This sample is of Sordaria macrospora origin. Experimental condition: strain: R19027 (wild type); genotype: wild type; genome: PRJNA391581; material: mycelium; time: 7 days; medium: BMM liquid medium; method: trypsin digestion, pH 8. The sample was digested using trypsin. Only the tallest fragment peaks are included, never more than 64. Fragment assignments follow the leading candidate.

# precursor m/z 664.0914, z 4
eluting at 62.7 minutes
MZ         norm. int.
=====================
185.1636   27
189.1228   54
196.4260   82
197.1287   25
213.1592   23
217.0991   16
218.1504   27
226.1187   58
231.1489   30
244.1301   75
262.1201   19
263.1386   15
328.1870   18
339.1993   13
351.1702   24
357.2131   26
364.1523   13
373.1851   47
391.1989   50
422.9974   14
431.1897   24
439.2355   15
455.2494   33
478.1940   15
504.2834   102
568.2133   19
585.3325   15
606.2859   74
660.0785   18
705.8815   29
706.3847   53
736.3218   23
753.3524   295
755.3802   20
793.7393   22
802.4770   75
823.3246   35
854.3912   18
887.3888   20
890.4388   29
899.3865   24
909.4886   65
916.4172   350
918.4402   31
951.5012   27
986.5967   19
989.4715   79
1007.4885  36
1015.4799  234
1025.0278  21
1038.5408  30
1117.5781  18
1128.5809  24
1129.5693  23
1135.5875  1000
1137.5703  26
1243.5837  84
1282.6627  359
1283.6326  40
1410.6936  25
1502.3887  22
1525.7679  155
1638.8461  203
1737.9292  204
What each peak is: 218.15: y2, 909.49: y8, 455.25: y8^2, 1038.54: y9, 1135.59: y10, 1282.66: y11, 705.88: y12^2, 1525.77: y13, 1638.85: y14, 1737.93: y15, 755.38: y19^3, 606.29: b5, 753.35: b6, 916.42: b7, 1015.48: b8, 1128.58: b9, 1243.58: b10, 1117.58: y10-H2O, 373.19: b3-NH3, 736.32: b6-NH3, 899.39: b7-NH3, 185.16: VL-CO internal, 213.16: VL internal, 244.13: DK internal, 262.12: FN internal, 263.14: YV internal, 328.19: VLD internal, 357.21: LDK internal, 364.15: TDF internal, 391.20: DKF internal, 431.19: FPEG internal, 478.19: FNTD internal, 504.28: LDKF internal
Potential peptides:
* KFNTDFYVLDKFPEGARPFYAK 0.99
Elemental formula: C128H181N29O33
Calculated monoisotopic mass: 2652.3377 Da
Cleavages seen: 12 of 21
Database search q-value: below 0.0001
Protein: Aspartate--tRNA ligase, cytoplasmic (SMACR_00193, A0A8S9A0Y6)
Order not shown by the fragments: K1-N3, T4-D5, G15-Y20, A21-K22